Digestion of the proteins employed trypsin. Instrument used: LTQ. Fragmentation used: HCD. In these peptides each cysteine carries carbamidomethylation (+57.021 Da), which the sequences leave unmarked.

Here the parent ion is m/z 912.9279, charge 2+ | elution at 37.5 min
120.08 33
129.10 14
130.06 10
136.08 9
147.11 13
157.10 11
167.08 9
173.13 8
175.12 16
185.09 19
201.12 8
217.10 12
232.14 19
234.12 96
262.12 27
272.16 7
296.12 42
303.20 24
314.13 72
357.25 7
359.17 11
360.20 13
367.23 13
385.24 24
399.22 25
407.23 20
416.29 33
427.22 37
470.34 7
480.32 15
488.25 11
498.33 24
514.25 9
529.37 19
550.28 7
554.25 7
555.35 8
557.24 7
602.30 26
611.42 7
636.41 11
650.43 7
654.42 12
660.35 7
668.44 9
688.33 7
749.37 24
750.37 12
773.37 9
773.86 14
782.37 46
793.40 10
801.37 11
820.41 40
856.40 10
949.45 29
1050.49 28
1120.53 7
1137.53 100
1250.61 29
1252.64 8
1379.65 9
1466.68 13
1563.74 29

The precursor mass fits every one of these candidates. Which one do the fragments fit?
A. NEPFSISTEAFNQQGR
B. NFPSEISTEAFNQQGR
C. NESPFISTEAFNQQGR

Answer: B

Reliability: 99%
Fragment assignments:
m/z 120.08: imm(F)
m/z 157.10: internal PS-CO
m/z 167.08: internal PS-H2O
m/z 173.13: internal IS-CO
m/z 175.12: y1
m/z 185.09: internal PS
m/z 201.12: internal IS
m/z 232.14: y2
m/z 234.12: a2
m/z 262.12: b2
m/z 296.12: internal PSE-H2O
m/z 314.13: internal PSE
m/z 359.17: b3
m/z 360.20: y3
m/z 427.22: internal PSEI
m/z 488.25: y4
m/z 514.25: internal PSEIS
m/z 557.24: b5-H2O
m/z 602.30: y5
m/z 688.33: b6
m/z 749.37: y6
m/z 773.86: y14-NH3++
m/z 782.37: y14++
m/z 820.41: y7
m/z 949.45: y8
m/z 1050.49: y9
m/z 1137.53: y10
m/z 1250.61: y11
m/z 1379.65: y12
m/z 1466.68: y13
m/z 1563.74: y14